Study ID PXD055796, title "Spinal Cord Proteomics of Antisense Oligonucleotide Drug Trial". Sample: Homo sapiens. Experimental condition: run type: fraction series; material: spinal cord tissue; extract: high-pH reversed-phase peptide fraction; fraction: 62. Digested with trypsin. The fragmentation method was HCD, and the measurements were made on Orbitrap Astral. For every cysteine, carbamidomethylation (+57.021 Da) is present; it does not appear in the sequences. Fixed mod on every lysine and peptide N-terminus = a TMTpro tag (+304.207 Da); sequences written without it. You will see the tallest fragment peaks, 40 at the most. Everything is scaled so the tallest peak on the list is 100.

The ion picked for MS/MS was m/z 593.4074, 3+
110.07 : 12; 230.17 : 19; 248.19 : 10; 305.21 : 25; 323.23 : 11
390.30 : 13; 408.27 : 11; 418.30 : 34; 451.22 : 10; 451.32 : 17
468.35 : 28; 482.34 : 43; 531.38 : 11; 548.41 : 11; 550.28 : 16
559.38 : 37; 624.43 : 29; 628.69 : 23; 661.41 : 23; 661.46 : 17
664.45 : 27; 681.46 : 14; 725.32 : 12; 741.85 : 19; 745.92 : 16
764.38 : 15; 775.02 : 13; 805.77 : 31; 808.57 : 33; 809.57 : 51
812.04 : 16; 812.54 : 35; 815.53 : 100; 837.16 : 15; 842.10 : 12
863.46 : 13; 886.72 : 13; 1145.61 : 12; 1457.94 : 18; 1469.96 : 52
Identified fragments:
whole tag: 305.21
a1: 390.30
y5++: 408.27
b1: 418.30
y1: 451.32
b3++: 482.34
b2: 531.38
b5++: 559.38
y6++: 624.43
y3: 661.46
b7++: 664.45
y5: 815.53
Best candidate: LLKPGPLK [0.99]
Chemical formula: C66[13C]21H151N13[15N]6O18; Theoretical neutral mass: 1777.2011 Da; Error: -0.4 ppm; Matched intensity: 40%; Cleavages seen: 5 of 7; Protein's organism: Homo sapiens; Precursor neutral mass: 1777.200 Da; Order not fixed by the main ion series: P4-G5, P6-L7